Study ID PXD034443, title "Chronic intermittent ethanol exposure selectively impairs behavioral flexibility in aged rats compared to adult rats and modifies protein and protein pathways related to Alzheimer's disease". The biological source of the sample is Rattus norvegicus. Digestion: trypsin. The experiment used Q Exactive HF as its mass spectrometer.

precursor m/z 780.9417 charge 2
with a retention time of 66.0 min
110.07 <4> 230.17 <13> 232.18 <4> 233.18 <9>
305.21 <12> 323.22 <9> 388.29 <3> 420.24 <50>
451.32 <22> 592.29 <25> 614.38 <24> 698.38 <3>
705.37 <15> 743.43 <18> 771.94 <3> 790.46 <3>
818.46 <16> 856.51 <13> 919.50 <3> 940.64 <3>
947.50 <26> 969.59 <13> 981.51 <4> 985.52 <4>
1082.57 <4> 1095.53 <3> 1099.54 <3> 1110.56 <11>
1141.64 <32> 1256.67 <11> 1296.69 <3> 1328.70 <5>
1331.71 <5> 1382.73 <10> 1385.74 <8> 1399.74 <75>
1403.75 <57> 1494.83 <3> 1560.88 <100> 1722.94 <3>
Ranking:
  (tmtpro)-N(deam)GDILEYK(tmtpro) - 99%
PTMs: a TMTpro tag on the N-terminus, deamidation on N1 and a TMTpro tag on K8 | Molecular formula: C58[13C]14H115N11[15N]4O22 | Precursor error: -0.2 ppm | Cleavages seen: 6 of 7 | Protein match: Talin 2 (Tln2, D3ZA84) | Species: Rattus norvegicus | Neutral mass: 1559.869 Da | Order taken from the database: G2-D3
Ions assigned: y1 +K(tmtpro) 451.32; y2 +Y 614.38; y3 +E 743.43; y4 +L 856.51; y5 +I 969.59; y7 +GD 1141.64; b1 +(tmtpro)-N(deam) 420.24; b3 +GD 592.29; b4 +I 705.37; b5 +L 818.46; b6 +E 947.50; b7 +Y 1110.56; a5 790.46; a6 919.50; a7 1082.57; p-H2O++ 771.94; p 1560.88; intact tag 305.21